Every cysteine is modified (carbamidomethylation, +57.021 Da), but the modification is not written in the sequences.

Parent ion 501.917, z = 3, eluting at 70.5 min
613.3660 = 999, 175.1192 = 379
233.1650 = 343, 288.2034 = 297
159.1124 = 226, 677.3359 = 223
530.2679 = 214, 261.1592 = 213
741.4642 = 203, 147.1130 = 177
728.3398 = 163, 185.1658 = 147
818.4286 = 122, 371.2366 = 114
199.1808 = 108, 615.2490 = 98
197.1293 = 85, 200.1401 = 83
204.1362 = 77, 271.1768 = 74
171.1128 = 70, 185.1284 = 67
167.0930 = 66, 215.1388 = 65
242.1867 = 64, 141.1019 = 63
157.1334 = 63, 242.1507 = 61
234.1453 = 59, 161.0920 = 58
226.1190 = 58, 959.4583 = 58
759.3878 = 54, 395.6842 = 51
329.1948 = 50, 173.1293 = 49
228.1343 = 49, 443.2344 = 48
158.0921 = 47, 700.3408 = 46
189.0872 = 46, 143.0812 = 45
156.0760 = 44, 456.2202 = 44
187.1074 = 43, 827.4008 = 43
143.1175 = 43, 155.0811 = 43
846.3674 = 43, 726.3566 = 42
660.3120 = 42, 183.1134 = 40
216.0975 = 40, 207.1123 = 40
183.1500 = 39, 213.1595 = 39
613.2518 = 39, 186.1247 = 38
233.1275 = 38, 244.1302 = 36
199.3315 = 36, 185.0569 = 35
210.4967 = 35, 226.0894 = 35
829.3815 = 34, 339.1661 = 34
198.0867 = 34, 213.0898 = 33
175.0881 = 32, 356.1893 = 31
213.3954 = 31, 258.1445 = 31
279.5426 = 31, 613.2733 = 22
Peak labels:
175.1192 y1 +R
329.1948 y3 +GP
443.2344 y4 +N
530.2679 y5 +S
677.3359 y6 +F
339.1661 y6^2+
615.2490 b6
728.3398 b7 +I
827.4008 b8 +V
158.0921 y1-17
660.3120 y6-17
759.3878 y7-17
700.3408 a7
Best candidate: FTHGN(+0.98)GIVFSNGPR
Assignment confidence: very likely, 90%
Chemical formula: C67H98N20O20 | Calculated mass: 1502.7266 Da | Intensity explained: 21% | From protein: unspecific monooxygenase (Cyp2t1, E9PSZ7) | Species: Rattus norvegicus

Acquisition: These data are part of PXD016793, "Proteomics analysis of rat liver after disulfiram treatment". Taxon: Rattus norvegicus. Conditions of this sample: strain: Sprague-Dawley; material: liver; treatment: disulfiram; dose: 100 mg/kg body weight; medium: standard diet; time: 12 weeks. The peptides result from digestion with trypsin. Fragment spectra were generated by HCD and measured on Q Exactive.